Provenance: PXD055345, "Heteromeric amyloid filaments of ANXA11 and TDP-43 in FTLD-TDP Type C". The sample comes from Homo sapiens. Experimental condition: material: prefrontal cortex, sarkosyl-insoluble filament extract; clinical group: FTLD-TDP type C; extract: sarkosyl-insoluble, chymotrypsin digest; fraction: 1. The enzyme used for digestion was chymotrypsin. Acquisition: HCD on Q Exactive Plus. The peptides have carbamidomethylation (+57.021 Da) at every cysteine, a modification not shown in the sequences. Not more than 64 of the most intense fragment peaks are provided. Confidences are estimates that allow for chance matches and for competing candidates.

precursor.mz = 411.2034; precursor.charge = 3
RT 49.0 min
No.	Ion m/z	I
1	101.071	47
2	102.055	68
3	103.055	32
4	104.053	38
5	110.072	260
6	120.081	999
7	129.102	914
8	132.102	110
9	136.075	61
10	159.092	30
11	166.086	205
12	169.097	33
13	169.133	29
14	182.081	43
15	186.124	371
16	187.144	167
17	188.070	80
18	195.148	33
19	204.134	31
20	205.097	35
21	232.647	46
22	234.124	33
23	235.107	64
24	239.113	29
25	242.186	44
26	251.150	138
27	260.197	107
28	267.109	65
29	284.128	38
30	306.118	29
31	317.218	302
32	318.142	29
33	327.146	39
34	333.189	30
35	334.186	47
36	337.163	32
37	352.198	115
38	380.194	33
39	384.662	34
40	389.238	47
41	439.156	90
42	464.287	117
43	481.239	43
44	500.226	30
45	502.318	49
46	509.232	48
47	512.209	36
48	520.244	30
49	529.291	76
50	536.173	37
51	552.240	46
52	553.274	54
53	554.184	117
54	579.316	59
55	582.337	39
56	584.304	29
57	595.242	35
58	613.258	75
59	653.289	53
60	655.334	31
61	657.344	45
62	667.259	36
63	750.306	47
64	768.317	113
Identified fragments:
102.055 → immonium E
110.072 → immonium H
120.081 → immonium F
132.102 → y1
186.124 → int. GK
187.144 → a2
205.097 → int. FG
232.647 → y4++
239.113 → int. HE-CO
242.186 → y2-H2O
251.150 → int. LH
260.197 → y2
267.109 → int. HE
317.218 → y3
318.142 → b6-H2O++
327.146 → b6++
333.189 → int. FGK
334.186 → b3-H2O
352.198 → b3
380.194 → int. LHE
384.662 → b7++
439.156 → int. HEGD
464.287 → y4
481.239 → b4
500.226 → y9-H2O++
509.232 → y9++
579.316 → y5
653.289 → b6
750.306 → b7-H2O
768.317 → b7
Best hit: TLHEGDDFGKL
Probability correct: 99%
Competing matches: none in contention
Calculated mass: 1230.5881 Da; Matched intensity: 59%; Cleavages seen: 8 of 10; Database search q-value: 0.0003; Protein match: Rap guanine nucleotide exchange factor 4 (RAPGEF4, Q8WZA2); Organism: Homo sapiens; Specificity: one end was not made by the enzyme; Residues the ladder does not order: T1-L2, G5-D6